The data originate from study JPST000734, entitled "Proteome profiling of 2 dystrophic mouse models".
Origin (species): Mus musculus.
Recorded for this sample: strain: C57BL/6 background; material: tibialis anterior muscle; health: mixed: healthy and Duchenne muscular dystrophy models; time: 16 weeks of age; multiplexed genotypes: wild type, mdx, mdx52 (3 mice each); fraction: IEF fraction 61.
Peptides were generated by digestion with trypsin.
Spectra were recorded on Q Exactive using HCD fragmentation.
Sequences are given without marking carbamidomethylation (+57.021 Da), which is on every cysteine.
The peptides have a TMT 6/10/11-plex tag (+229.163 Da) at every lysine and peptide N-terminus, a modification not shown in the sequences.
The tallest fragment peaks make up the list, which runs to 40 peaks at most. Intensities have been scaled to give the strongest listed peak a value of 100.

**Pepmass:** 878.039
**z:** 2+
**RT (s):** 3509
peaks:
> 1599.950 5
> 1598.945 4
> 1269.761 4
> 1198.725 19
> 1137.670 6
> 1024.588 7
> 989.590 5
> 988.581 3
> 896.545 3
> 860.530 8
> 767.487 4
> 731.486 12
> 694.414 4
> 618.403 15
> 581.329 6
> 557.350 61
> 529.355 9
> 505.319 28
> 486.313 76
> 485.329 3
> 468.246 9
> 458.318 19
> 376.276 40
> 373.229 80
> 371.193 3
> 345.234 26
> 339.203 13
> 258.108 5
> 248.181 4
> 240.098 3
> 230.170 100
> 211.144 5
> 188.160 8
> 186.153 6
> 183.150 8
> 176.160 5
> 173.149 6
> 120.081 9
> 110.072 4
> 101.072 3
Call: E(me)LAPLQELIEK [strong, 90%]
Modifications: methylation on E1
Elemental formula: C75[13C]8H141N15[15N]2O23
Monoisotopic mass: 1754.0595 Da
Intensity explained: 90%
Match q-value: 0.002
Measured neutral mass: 1754.063 Da
Ions assigned: 376.276 [y1+], 505.319 [y2+], 618.403 [y3+], 731.486 [y4+], 860.530 [y5+], 988.581 [y6+], 1198.725 [y8+], 1269.761 [y9+], 373.229 [b1+], 486.313 [b2+], 557.350 [b3+], 767.487 [b5+], 1024.588 [b7+], 1137.670 [b8+], 345.234 [a1+], 458.318 [a2+], 529.355 [a3+], 183.150 [internal PL-CO], 211.144 [internal PL], 240.098 [internal QE-H2O], 258.108 [internal QE], 339.203 [internal PLQ], 371.193 [internal LQE], 468.246 [internal PLQE], 581.329 [internal PLQEL], 694.414 [internal PLQELI], 101.072 [Imm-Q], 230.170 [intact tag]